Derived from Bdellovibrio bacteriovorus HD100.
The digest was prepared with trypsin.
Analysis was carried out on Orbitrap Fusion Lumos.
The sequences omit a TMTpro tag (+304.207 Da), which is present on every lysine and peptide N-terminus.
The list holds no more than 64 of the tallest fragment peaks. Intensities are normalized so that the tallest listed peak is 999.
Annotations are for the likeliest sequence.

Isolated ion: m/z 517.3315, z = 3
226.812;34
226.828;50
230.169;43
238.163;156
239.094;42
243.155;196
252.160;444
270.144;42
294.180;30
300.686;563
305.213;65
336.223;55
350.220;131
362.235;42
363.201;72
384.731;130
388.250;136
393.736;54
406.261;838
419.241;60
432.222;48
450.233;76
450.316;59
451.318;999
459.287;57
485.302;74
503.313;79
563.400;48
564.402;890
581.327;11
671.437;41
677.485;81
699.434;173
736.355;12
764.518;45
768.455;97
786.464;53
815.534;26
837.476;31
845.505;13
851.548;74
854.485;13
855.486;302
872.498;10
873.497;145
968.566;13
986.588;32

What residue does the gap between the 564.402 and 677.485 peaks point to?
The two peaks differ by 113.083; this matches leucine or isoleucine (L/I), residue mass 113.084.

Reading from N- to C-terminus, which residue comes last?
K, lysine.

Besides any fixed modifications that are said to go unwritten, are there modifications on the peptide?
No modifications to list.

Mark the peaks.
451.318 -> y1 +K | 564.402 -> y2 +I | 677.485 -> y3 +L | 764.518 -> y4 +S | 851.548 -> y5 +S | 406.261 -> b1 +T | 503.313 -> b2 +P | 699.434 -> b4 +PV | 786.464 -> b5 +S | 873.497 -> b6 +S | 986.588 -> b7 +L | 485.302 -> b2-H2O | 768.455 -> b5-H2O | 855.486 -> b6-H2O | 968.566 -> b7-H2O | 671.437 -> a4 | 845.505 -> a6 | 294.180 -> int. PPV | 581.327 -> int. PPVSSL | 305.213 -> whole tag

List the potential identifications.
TPPVSSLIK
Probability: 99%

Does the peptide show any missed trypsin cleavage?
No site was missed.